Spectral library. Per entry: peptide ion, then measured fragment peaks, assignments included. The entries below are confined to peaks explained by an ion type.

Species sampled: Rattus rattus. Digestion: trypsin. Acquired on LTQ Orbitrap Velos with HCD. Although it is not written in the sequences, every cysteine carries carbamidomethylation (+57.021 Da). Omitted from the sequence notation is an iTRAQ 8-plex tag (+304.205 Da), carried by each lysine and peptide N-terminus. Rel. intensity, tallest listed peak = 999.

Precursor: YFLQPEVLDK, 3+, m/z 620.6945
#1 101.0711: 150 Imm-Q
#2 102.0552: 23 Imm-E
#3 136.0757: 31 Imm-Y
#4 199.1081: 326 int PE-CO
#5 201.1244: 37 int EV-CO
#6 209.0924: 44 int PE-H2O
#7 227.1029: 612 int PE
#8 229.1188: 25 int EV
#9 233.1651: 48 int FL-CO
#10 242.1505: 53 int LQ
#11 261.1601: 24 int FL
#12 305.2095: 138 intact tag
#13 326.1715: 170 int PEV
#14 440.2784: 229 a1
#15 451.3156: 389 y1
#16 468.2730: 999 b1
#17 566.3430: 266 y2
#18 587.3465: 317 a2
#19 615.3420: 876 b2
#20 679.4269: 170 y3
#21 700.4321: 105 a3
#22 728.4263: 256 b3
#23 778.4977: 71 y4
#24 828.4878: 39 a4
#25 856.4858: 211 b4
#26 1004.5896: 30 y6
#27 1065.5490: 18 b6-NH3
#28 1082.5762: 22 b6
Reliability: almost certain

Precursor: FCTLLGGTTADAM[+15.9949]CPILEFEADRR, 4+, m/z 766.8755
#1 133.0426: 149 Imm-C(cam)
#2 166.1136: 135 y2(2+)
#3 175.1188: 415 y1
#4 305.2096: 202 intact tag
#5 313.2095: 136 y2-H2O
#6 331.2198: 604 y2
#7 424.2826: 120 a1
#8 452.2771: 671 b1
#9 584.3148: 95 a2
#10 612.3088: 398 b2
#11 623.3329: 278 y10(2+)
#12 685.3654: 122 a3
#13 695.3451: 658 b3-H2O
#14 703.3450: 258 y11(2+)
#15 713.3555: 999 b3
#16 776.3725: 115 y6-NH3
#17 780.3817: 693 y13-CH4SO(2+)
#18 793.3937: 88 y6
#19 798.4465: 183 a4
#20 808.4280: 214 b4-H2O
#21 812.3837: 260 y13(2+)
#22 826.4397: 791 b4
#23 837.8998: 260 y14-CH4SO(2+)
#24 838.3998: 298 y14-CH4SO(2+) 13C
#25 869.8968: 147 y14(2+)
#26 873.4148: 195 y15-CH4SO(2+)
#27 905.4131: 238 y15(2+)
#28 939.5224: 199 b5
#29 1018.4919: 88 y8-NH3
#30 1031.4849: 198 y19-CH4SO(2+)
#31 1031.9869: 341 y19-CH4SO(2+) 13C
#32 1053.5636: 87 b7
#33 1054.9714: 107 y19-NH3(2+)
#34 1063.4838: 73 y19(2+)
#35 1228.6353: 183 y10-NH3
Reliability: almost certain

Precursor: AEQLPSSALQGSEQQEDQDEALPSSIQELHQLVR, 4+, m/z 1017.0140
#1 101.0710: 78 Imm-Q
#2 157.0975: 30 int PS-CO
#3 175.1190: 90 y1
#4 185.0921: 52 int PS
#5 227.0662: 38 int ED-H2O
#6 240.0982: 123 int EQ-H2O
#7 242.1501: 52 int QL
#8 244.0930: 64 int DQ
#9 245.0773: 82 int ED
#10 254.1136: 155 int PSS-H2O
#11 257.1239: 40 int QQ
#12 258.1096: 64 int EQ
#13 272.1242: 45 int PSS
#14 274.1874: 34 y2
#15 316.1143: 104 int DEA
#16 343.1619: 47 int PSSA
#17 373.1349: 47 int QED
#18 376.2471: 148 b1
#19 387.2711: 56 y3
#20 456.2464: 35 int PSSAL
#21 488.1595: 30 int EDQD
#22 505.2889: 171 b2
#23 515.3301: 115 y4
#24 584.3039: 38 int PSSALQ
#25 605.3571: 36 a3
#26 633.3481: 567 b3
#27 652.3898: 160 y5
#28 703.8912: 200 y12(2+)
#29 718.4385: 136 a4
#30 728.4271: 30 b4-H2O
#31 746.4324: 999 b4
#32 765.4701: 90 y6
#33 894.5162: 73 y7
#34 930.5184: 42 b6
#35 999.5337: 86 b7-H2O
#36 1022.5766: 124 y8
#37 1070.5719: 60 b8-H2O
#38 1088.5876: 177 b8
#39 1201.6694: 85 b9
#40 1329.7245: 36 b10
#41 1406.7769: 248 y12
Reliability: almost certain

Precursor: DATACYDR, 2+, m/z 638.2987
#1 112.0869: 93 Imm-R-NH3
#2 133.0430: 234 Imm-C(cam)
#3 136.0757: 295 Imm-Y
#4 157.1064: 42 y1-H2O
#5 158.0924: 202 y1-NH3
#6 175.1189: 999 y1
#7 273.1192: 114 y2-NH3
#8 290.1459: 67 y2
#9 420.2361: 498 b1
#10 436.1819: 119 y3-NH3
#11 439.1277: 127 int CYD
#12 453.2084: 75 y3
#13 491.2718: 136 b2
#14 574.3105: 134 b3-H2O
#15 592.3214: 129 b3
#16 596.2120: 89 y4-NH3
#17 613.2393: 69 y4
#18 645.3516: 47 b4-H2O
#19 663.3575: 81 b4
#20 684.2760: 94 y5
#21 785.3203: 50 y6
#22 856.3613: 341 y7
Reliability: almost certain

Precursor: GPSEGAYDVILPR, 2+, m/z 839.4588
#1 112.0869: 184 Imm-R-NH3
#2 136.0756: 711 Imm-Y
#3 158.0923: 325 y1-NH3
#4 175.1189: 765 y1
#5 255.1450: 999 y2-NH3
#6 272.1717: 716 y2
#7 274.1032: 147 int SEG
#8 296.1242: 207 int PSE-H2O
#9 314.1346: 80 int PSE
#10 350.1343: 223 int AYD
#11 362.2310: 445 b1
#12 368.2280: 135 y3-NH3
#13 371.1560: 153 int PSEG
#14 378.1642: 78 int YDV
#15 385.2561: 122 y3
#16 407.1567: 183 int GAYD
#17 442.1933: 95 int PSEGA
#18 498.3394: 87 y4
#19 597.4084: 399 y5
#20 732.3817: 82 b5
Reliability: almost certain